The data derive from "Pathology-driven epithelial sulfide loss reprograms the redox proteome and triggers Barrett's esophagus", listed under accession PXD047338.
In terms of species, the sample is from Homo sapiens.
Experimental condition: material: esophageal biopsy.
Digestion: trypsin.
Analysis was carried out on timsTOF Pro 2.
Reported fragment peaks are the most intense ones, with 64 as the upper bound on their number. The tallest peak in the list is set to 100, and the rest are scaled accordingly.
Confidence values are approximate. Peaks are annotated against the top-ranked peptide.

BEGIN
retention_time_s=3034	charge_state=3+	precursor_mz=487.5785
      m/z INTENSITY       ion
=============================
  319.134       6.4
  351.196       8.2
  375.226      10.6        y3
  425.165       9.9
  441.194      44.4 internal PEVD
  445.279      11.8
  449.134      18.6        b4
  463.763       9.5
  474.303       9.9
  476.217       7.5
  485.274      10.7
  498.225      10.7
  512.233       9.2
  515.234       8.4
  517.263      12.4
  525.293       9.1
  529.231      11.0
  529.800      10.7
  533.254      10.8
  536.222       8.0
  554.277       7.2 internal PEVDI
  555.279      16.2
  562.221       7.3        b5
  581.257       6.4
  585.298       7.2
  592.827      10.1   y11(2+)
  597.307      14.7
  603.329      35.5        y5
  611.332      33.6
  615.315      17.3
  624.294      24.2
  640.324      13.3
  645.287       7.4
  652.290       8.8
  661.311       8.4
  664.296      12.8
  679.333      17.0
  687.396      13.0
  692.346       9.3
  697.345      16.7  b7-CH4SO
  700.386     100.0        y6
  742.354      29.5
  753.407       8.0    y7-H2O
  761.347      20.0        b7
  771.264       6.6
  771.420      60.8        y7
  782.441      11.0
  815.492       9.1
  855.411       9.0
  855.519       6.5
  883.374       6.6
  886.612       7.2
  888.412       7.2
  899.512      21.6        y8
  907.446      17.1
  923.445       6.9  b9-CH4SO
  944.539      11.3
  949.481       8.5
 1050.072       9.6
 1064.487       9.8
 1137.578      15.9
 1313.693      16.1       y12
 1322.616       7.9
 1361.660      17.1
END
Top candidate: M(ox)EGDLKAPEVDIK (high)
Formula: C62H105N15O23S
Theoretical neutral mass: 1459.7228 Da
Error: -6.3 ppm
Matched intensity: 40%
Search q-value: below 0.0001
Protein's organism: Homo sapiens
Order not fixed by the main ion series: G3-D4, E9-V10, D11-K13